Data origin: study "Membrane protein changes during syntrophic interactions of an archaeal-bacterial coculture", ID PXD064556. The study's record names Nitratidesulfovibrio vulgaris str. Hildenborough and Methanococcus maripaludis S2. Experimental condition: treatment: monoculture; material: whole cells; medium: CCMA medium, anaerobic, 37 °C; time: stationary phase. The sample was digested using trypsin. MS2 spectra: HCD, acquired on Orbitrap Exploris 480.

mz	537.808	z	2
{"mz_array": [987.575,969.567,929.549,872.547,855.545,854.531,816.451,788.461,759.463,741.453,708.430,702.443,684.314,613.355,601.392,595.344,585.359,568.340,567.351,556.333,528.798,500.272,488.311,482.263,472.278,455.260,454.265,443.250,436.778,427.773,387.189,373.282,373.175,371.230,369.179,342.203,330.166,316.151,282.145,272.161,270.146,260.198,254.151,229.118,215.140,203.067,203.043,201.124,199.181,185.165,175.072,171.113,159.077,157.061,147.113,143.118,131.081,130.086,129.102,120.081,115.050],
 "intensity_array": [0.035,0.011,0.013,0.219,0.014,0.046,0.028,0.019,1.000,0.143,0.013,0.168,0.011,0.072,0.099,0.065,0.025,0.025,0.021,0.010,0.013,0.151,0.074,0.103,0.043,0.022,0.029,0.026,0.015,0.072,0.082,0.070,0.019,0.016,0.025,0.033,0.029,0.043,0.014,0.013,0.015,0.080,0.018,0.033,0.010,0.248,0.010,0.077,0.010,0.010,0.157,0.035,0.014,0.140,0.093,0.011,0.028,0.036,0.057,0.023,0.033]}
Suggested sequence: SDIGTLDLIK (99%)
PTMs: none | Chemical formula: C47H83N11O17 | Matched intensity: 77% | Cleavages seen: 9 of 9 | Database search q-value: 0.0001 | Protein match: Phosphoribosylamine--glycine ligase (purD, Q6M079) | Position in protein: 424-433
Fragment ions: 759.463 -> y7+, 203.067 -> b2+, 872.547 -> y8+, 702.443 -> y6+, 175.072 -> a2+, 741.453 -> y7-H2O+, 601.392 -> y5+, 147.113 -> y1+, 387.189 -> DIGT internal, 260.198 -> y2+, 201.124 -> DI-CO internal, 488.311 -> y4+, 427.773 -> y8-H2O++, 373.282 -> y3+, 129.102 -> y1-H2O+, 854.531 -> y8-H2O+, 316.151 -> b3+, 130.086 -> y1-NH3+, 171.113 -> IG internal, 987.575 -> y9+, 342.203 -> LDL internal, 229.118 -> DI internal, 330.166 -> TLD internal, 131.081 -> GT-CO internal, 443.250 -> TLDL internal, 373.175 -> b4+, 254.151 -> IGT-H2O internal, 371.230 -> y7-H2O++, 436.778 -> y8++, 159.077 -> GT internal, 272.161 -> IGT internal, 528.798 -> prec-H2O++, 143.118 -> IG-CO internal, 969.567 -> y9-H2O+, 215.140 -> TL internal